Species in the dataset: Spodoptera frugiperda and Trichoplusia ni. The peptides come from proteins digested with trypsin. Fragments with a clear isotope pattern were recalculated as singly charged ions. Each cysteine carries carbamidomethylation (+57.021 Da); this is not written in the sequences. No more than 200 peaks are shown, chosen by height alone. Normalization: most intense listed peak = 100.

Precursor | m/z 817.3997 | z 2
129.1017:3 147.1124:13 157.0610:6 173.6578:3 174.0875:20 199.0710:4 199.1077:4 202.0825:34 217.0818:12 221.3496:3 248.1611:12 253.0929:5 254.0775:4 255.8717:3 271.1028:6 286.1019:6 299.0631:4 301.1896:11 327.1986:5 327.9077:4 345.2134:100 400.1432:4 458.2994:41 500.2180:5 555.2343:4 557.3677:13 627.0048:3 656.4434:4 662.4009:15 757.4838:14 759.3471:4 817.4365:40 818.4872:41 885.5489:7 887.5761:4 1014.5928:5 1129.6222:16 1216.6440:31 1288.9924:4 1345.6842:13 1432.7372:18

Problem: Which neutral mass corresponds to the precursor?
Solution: Applying (m/z − 1.00728) × 2 yields 1632.785 Da.

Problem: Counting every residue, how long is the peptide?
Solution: The peptide is 15 residues long.

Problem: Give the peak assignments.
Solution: y1 147.1124, y2 248.1611, y3 345.2134, y4 458.2994, y5 557.3677, y6 656.4434, y7 757.4838, y8 885.5489, y9 1014.5928, y10 1129.6222, y11 1216.6440, y12 1345.6842, y13 1432.7372, b2 202.0825, y1-18 129.1017, y3-18 327.1986, b3-18 271.1028, b4-18 400.1432, a2 174.0875, internal SE-18 199.0710, internal PT 199.1077, internal SE 217.0818

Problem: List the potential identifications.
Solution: NSSESDEQTVVLPTK
Certainty: confident, 99%

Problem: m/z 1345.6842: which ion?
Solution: Peak at m/z 1345.6842, assigned y12: the last 12 residues (ESDEQTVVLPTK), charge 1+.

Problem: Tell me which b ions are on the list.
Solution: b2.